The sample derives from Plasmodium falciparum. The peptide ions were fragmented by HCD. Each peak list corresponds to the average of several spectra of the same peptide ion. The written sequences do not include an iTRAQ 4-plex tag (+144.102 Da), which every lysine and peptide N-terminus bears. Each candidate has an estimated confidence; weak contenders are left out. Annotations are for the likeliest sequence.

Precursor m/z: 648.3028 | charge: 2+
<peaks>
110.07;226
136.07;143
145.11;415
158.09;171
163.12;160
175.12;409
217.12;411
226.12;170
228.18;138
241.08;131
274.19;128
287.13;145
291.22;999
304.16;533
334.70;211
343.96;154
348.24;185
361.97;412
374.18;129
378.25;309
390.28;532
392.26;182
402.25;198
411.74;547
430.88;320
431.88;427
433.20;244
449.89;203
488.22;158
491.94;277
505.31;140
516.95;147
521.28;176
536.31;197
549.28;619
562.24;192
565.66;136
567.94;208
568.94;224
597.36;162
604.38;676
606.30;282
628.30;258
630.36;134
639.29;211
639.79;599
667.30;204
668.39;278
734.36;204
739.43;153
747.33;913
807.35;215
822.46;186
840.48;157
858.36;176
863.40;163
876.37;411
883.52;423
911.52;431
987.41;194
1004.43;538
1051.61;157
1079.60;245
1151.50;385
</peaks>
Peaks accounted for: 175.12 (y1 +R), 304.16 (y2 +E), 433.20 (y3 +E), 562.24 (y4 +E), 747.33 (y6 +GQ), 876.37 (y7 +E), 1004.43 (y8 +Q), 549.28 (b3 +FQE), 606.30 (b4 +G), 734.36 (b5 +Q), 863.40 (b6 +E), 158.09 (y1-NH3), 287.13 (y2-NH3), 858.36 (y7-H2O), 987.41 (y8-NH3), 521.28 (a3), 639.79 (precursor-NH3^2+), 145.11 (tag ion)
Candidate peptides:
1. FQEGQEEER [secure]
Modified residues: only the fixed ones | Formula: C51[13C]3H82N15[15N]O21 | Monoisotopic mass: 1294.5911 Da | Backbone bonds with an ion: 8 of 8 | Order taken from the database: none